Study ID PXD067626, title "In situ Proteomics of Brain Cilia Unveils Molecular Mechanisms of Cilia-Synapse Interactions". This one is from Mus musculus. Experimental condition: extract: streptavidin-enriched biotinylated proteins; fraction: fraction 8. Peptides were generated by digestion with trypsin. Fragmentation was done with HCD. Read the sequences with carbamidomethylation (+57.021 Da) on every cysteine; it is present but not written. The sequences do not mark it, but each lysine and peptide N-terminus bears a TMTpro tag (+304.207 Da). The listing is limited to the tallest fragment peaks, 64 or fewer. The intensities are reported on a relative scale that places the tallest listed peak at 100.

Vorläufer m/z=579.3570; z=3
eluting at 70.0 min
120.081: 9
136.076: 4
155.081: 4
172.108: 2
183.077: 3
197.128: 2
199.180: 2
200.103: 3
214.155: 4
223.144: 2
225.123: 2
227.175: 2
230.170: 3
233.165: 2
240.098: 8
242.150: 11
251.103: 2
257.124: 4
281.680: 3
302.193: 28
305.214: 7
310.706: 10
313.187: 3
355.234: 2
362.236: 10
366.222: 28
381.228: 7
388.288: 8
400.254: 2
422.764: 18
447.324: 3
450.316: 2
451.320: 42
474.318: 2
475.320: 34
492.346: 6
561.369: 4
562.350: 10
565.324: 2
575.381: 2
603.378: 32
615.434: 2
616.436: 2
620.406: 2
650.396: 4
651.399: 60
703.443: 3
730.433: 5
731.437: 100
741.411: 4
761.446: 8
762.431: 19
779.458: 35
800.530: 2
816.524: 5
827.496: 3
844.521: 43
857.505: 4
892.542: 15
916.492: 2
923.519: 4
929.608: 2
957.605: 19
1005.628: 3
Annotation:
451.320  y1 +K
651.399  y3 +AE
779.458  y4 +Q
892.542  y5 +L
1005.628  y6 +L
362.236  b1 +G
475.320  b2 +I
603.378  b3 +Q
731.437  b4 +Q
844.521  b5 +L
957.605  b6 +L
562.350  y2-18
281.680  y2-18^2
761.446  y4-18
762.431  y4-17
381.228  y4-18^2
827.496  b5-17
447.324  a2
575.381  a3
703.443  a4
816.524  a5
929.608  a6
172.108  int. QA-28
199.180  int. LL-28
200.103  int. QA
214.155  int. IQ-28
227.175  int. LL
242.150  int. IQ
257.124  int. QQ
313.187  int. LQA
355.234  int. QLL
305.214  cleaved tag
Likeliest peptide: GIQQLLQAEK (secure, 99%)
Monoisotopic mass: 1735.0489 Da
Precursor mass error: +0.1 ppm
Share of listed intensity explained: 73%
Backbone bonds with an ion: 8 of 9
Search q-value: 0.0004
Measured neutral mass: 1735.049 Da
Stretches of unproven order: A8-E9